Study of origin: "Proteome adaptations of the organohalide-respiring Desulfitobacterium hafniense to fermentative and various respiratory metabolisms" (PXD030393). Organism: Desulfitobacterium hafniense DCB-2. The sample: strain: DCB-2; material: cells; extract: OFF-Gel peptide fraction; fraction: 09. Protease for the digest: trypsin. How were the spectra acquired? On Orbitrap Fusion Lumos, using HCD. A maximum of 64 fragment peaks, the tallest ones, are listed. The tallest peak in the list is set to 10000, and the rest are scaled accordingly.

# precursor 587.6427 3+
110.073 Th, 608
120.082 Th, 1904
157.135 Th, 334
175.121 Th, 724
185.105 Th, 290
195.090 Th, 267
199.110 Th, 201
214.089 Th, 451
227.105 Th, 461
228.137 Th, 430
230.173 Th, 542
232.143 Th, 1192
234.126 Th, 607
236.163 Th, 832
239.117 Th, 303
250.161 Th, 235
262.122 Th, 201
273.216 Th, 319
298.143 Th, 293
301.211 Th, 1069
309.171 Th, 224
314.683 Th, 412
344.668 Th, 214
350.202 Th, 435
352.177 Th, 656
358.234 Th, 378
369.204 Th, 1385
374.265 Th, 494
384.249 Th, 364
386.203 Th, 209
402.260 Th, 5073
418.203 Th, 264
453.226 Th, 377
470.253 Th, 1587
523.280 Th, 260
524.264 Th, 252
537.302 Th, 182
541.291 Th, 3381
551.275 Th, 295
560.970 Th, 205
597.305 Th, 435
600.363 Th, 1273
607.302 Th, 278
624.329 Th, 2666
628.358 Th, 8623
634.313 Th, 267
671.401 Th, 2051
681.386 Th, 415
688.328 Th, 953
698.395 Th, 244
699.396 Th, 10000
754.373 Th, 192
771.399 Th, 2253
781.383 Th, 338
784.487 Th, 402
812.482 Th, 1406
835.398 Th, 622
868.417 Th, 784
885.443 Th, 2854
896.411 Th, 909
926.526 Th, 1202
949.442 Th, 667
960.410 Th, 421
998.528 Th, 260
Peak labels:
mz,ion
175.121,y1 +R
232.143,y2 +G
369.204,y3 +H
185.105,y3²⁺
470.253,y4 +T
541.291,y5 +A
688.328,y6 +M[Oxidation]
344.668,y6²⁺
835.398,y7 +F
418.203,y7²⁺
949.442,y8 +N
301.211,b1 +[TMT6plex]-A
402.260,b2 +T
628.358,b4 +PE
699.396,b5 +A
812.482,b6 +I
926.526,b7 +N
352.177,y3-NH3
453.226,y4-NH3
523.280,y5-H2O
524.264,y5-NH3
624.329,y6-CH4SO
771.399,y7-CH4SO
386.203,y7-CH4SO²⁺
885.443,y8-CH4SO
998.528,y9-CH4SO
384.249,b2-H2O
681.386,b5-H2O
273.216,a1
374.265,a2
600.363,a4
671.401,a5
784.487,a6
195.090,internal HG
199.110,internal TP
227.105,internal PE
228.137,internal IN
234.126,internal NF-CO
239.117,internal TH
262.122,internal NF
298.143,internal PEA
110.073,Imm-H
120.082,Imm-F
230.173,cleaved tag
Best hit: [TMT6plex]-ATPEAINFM[Oxidation]ATHGR (confidence 99%)
Formula: C73[13C]4H122N21[15N]O23S; Calculated mass: 1759.8878 Da; Share of listed intensity explained: 88%; Backbone bonds with an ion: 12 of 13; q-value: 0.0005; Measured neutral mass: 1759.906 Da